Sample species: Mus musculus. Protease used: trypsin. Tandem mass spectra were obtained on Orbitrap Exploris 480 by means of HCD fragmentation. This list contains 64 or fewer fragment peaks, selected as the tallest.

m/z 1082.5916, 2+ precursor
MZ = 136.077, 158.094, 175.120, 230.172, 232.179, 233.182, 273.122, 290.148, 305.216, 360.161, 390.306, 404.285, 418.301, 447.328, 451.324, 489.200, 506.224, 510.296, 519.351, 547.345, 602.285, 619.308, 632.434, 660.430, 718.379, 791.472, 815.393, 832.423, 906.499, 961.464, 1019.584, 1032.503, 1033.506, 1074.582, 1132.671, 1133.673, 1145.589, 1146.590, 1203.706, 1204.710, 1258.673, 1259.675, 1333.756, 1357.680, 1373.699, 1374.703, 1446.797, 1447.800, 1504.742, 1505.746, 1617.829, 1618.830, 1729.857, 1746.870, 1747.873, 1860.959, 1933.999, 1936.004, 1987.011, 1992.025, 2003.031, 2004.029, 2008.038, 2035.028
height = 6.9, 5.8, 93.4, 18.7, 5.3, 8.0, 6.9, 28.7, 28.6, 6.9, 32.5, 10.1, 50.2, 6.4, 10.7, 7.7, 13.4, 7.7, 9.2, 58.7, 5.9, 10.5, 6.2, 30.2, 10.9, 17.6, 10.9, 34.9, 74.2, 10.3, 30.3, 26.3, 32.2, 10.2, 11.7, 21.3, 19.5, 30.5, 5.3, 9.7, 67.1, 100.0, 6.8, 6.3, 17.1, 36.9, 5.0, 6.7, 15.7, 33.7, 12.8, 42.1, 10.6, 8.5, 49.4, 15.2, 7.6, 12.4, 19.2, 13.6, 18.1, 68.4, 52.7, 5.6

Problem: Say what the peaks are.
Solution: 175.120 [y1 +R], 290.148 [y2 +D], 506.224 [y4 +SE], 619.308 [y5 +L], 718.379 [y6 +V], 832.423 [y7 +N], 961.464 [y8 +E], 1032.503 [y9 +A], 1145.589 [y10 +I], 1258.673 [y11 +I], 1373.699 [y12 +D], 1504.742 [y13 +M], 1617.829 [y14 +L], 1746.870 [y15 +E], 418.301 [b1 +[TMTpro]-L], 547.345 [b2 +E], 660.430 [b3 +L], 791.472 [b4 +M], 906.499 [b5 +D], 1019.584 [b6 +I], 1132.671 [b7 +I], 1203.706 [b8 +A], 1446.797 [b10 +EN], 158.094 [y1-NH3], 273.122 [y2-NH3], 489.200 [y4-NH3], 602.285 [y5-NH3], 815.393 [y7-NH3], 1729.857 [y15-NH3], 390.306 [a1], 519.351 [a2], 632.434 [a3], 360.161 [int(LMD)], 305.216 [intact tag], 1033.506 [y9 13C], 1259.675 [y11 13C], 1447.800 [b10 13C]

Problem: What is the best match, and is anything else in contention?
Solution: [TMTpro]-LELMDIIAENVLSEDR (99%)

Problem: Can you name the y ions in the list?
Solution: y1, y2, y4, y5, y6, y7, y8, y9, y10, y11, y12, y13, y14 and y15.

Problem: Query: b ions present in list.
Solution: b1, b2, b3, b4, b5, b6, b7, b8 and b10.

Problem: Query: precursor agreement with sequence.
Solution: m/z (calc) = 1082.5782; error = +12.4 ppm.